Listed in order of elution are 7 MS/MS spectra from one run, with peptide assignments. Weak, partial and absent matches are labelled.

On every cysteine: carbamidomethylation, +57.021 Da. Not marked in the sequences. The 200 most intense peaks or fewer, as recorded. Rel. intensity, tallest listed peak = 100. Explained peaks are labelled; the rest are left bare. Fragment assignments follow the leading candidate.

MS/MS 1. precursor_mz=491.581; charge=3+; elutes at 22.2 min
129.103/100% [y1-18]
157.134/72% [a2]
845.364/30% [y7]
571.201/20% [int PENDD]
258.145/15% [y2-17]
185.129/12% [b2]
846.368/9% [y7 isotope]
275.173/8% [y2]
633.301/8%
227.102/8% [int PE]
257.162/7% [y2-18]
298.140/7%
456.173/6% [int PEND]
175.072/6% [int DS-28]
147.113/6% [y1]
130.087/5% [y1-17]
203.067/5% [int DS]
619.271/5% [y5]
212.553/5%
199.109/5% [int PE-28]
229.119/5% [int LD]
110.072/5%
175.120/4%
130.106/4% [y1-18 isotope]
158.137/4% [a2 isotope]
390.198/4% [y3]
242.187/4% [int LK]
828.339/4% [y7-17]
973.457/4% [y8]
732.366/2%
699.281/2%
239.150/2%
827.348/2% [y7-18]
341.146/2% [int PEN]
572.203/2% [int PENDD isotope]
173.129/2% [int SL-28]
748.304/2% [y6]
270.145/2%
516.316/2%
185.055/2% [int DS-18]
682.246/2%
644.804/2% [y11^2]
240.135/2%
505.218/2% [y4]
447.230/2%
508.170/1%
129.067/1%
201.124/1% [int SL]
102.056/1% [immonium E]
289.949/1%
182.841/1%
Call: ALDSLKPENDDQK 0.85; or SLDALKPENDDQK 0.10
Formula: C61H101N17O25

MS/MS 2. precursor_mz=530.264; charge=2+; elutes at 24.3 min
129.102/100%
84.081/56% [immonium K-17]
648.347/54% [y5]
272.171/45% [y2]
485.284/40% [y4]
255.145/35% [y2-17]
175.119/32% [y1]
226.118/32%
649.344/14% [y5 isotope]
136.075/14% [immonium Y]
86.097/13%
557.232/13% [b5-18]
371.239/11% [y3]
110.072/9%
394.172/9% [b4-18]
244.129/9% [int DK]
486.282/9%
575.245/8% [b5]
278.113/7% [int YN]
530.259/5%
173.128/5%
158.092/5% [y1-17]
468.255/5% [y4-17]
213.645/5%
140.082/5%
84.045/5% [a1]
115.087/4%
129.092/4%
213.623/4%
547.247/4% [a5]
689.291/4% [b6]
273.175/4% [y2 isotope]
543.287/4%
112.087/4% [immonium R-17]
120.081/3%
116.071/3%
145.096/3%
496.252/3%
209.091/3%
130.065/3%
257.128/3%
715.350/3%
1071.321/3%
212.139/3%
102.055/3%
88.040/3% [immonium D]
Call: (-17.03)-QGDKYNVPR 0.99
Formula: C46H70N14O15

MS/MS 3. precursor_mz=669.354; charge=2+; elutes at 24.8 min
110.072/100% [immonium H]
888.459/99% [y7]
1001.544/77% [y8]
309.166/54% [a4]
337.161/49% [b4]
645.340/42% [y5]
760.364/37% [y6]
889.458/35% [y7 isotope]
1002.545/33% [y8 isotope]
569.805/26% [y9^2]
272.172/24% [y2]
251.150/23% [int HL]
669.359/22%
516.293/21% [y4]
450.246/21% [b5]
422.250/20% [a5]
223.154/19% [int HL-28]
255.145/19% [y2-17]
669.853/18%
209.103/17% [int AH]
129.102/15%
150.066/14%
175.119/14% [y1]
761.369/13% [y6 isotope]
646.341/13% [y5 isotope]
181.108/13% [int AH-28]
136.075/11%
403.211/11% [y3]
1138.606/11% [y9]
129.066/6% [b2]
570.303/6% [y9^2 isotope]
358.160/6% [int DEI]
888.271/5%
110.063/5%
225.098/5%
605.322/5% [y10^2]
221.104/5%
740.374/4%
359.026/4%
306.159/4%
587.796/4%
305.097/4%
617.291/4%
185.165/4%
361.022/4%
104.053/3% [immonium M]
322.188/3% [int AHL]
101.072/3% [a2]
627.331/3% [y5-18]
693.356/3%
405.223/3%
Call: GAAHLKDEIMPR 0.99
Formula: C57H96N18O17S

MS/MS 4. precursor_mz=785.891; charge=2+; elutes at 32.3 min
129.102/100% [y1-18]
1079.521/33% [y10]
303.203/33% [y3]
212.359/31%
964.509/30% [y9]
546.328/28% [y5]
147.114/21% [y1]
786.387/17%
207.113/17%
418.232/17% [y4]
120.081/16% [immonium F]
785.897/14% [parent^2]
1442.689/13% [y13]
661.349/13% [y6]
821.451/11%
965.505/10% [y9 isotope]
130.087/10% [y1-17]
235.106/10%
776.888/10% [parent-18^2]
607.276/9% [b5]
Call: KSFEDGFVDKDGVK 0.99
Formula: C70H107N17O24

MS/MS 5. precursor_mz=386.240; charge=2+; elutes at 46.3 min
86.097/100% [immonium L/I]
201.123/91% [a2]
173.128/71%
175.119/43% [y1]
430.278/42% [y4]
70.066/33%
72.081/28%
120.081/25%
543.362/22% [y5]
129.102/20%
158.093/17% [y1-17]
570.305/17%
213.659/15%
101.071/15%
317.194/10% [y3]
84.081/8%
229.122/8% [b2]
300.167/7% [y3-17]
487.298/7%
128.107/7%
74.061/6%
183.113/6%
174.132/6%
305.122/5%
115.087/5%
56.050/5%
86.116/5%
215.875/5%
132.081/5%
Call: DLIIAAR 0.65; or DILLAAR 0.05

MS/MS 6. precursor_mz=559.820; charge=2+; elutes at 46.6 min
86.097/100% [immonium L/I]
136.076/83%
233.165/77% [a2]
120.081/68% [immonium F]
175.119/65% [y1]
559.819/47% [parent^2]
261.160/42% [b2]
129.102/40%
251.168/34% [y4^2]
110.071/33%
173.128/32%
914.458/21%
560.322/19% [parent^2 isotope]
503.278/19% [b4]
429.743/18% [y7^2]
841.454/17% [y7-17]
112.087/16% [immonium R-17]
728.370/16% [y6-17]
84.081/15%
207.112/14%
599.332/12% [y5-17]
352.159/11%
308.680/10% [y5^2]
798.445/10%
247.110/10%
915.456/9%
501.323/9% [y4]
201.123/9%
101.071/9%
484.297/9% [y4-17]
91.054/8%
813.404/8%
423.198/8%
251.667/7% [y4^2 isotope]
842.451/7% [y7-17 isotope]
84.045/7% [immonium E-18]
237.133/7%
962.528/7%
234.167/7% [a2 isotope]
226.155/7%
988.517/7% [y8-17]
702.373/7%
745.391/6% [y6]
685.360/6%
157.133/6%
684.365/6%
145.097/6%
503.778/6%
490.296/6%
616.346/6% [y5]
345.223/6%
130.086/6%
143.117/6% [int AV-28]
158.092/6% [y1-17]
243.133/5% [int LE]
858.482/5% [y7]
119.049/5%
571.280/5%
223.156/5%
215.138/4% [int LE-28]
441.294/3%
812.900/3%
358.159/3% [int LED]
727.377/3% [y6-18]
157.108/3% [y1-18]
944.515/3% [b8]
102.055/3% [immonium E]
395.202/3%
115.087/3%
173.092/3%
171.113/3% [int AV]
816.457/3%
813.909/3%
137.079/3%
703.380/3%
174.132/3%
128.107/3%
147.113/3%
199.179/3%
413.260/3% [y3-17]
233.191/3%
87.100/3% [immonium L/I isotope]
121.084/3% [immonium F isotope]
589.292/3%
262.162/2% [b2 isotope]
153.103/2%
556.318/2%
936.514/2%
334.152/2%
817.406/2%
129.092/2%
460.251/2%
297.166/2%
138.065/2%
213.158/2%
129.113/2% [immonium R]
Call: LFLEDAVRR 0.95
Formula: C50H83N15O14

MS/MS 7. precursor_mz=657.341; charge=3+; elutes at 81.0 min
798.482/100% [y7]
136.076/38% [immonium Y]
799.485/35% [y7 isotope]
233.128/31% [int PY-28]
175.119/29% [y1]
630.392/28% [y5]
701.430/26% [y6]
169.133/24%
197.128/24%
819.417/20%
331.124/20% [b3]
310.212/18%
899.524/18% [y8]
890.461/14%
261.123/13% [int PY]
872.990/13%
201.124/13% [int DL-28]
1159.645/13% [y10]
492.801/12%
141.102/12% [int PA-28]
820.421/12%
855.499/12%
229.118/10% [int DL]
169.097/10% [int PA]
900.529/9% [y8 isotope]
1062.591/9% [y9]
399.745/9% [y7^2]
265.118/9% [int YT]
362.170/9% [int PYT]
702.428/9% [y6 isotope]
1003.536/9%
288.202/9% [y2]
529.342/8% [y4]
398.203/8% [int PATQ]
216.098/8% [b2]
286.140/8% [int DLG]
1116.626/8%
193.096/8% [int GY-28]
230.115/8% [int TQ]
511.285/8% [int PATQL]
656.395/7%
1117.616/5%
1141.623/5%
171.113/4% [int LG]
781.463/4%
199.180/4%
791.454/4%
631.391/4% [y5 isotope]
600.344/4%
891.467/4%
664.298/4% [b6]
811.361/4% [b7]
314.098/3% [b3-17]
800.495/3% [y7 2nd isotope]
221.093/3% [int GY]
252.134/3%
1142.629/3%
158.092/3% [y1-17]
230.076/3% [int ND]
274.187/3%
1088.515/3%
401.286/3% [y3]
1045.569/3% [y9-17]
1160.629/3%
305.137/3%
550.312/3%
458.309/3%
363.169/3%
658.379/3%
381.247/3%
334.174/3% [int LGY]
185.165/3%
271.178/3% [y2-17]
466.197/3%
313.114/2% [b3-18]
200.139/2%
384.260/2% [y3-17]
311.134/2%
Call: TNDLGYFPYTPATQLIR 0.99
Formula: C91H136N22O27

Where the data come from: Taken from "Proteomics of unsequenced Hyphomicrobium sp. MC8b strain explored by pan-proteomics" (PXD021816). Sample organism: Hyphomicrobium sp. MC8b. Differential label-free shotgun proteomics of the unsequenced dichloromethane-degrading bacterium Hyphomicrobium sp. MC8b grown with dichloromethane or methanol as sole carbon source (five biological replicates each in the study), searched against a pan-proteome database of 13 Hyphomicrobium genomes. The aim was to identify proteins needed for dichloromethane degradation, notably the DcmA dehalogenase. The sample: strain: MC8b; material: cells; medium: mineral minimal medium; time: exponential phase; genome: PRJEB40967. The protease used was trypsin. Mass spectrometer: Q Exactive HF.